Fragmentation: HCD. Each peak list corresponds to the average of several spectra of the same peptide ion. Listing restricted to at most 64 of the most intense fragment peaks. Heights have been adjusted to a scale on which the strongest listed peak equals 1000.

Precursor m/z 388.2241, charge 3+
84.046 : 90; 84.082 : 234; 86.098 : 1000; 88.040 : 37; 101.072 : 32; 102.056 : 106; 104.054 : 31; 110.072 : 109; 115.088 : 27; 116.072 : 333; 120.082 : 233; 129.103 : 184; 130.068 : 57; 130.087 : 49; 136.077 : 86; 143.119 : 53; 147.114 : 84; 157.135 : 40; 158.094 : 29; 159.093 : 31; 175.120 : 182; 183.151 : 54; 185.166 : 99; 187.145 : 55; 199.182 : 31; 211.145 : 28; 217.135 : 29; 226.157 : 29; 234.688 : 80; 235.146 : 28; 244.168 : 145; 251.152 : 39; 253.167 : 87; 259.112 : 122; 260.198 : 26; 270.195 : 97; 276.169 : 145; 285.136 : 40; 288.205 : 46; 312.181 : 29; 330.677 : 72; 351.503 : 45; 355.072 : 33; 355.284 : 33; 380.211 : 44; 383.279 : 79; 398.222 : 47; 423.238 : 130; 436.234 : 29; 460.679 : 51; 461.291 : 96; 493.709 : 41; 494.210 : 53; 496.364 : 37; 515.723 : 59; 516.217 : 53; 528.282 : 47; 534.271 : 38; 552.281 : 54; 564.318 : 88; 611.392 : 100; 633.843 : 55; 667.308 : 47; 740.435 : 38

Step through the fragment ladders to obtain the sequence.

Converting the precursor at m/z 388.2241 (3+) to neutral mass gives 1161.650 Da.

Reading the y ions from the C-terminus, with water plus a proton (19.018) as the start:
y1 175.120: +156.102 = R
y2 276.169: +101.049 = T
y3 423.238: +147.069 = F
y4 552.281: +129.043 = E
y5 667.308: +115.027 = D
MH+ exceeds the last y ion by 495.35, corresponding to a gap, left open

Beginning at a proton (1.007), read the b ions from the N-terminus:
b2 270.195: +269.188 = tentatively L/I + R, order unknown
b3 383.279: +113.084 = L/I
b4 496.364: +113.085 = L/I
b5 611.392: +115.028 = D
b6 740.435: +129.043 = E
What remains between the final b ion and the whole peptide (MH+, less water)? 404.21 = a gap, left open

Partial sequence: <269.188>LLDEFTR. Any L could be I.

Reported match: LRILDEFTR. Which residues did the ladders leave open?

269.188 Da is LR, whose residues add up to 269.185.
Peptide mass: 1161.651 Da (calculated).

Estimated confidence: 0.99
Peak labels: 86.10 -> L/I immonium | 120.08 -> F immonium | 175.12 -> y1 | 276.17 -> y2 | 423.24 -> y3 | 102.06 -> E immonium | 611.39 -> b5 | 270.20 -> b2 | 84.05 -> E-H2O immonium | 253.17 -> b2-NH3 | 383.28 -> b3 | 552.28 -> y4 | 667.31 -> y5 | 534.27 -> y4-H2O | 740.44 -> b6 | 496.36 -> b4 | 88.04 -> D immonium | 355.28 -> a3 | 158.09 -> y1-NH3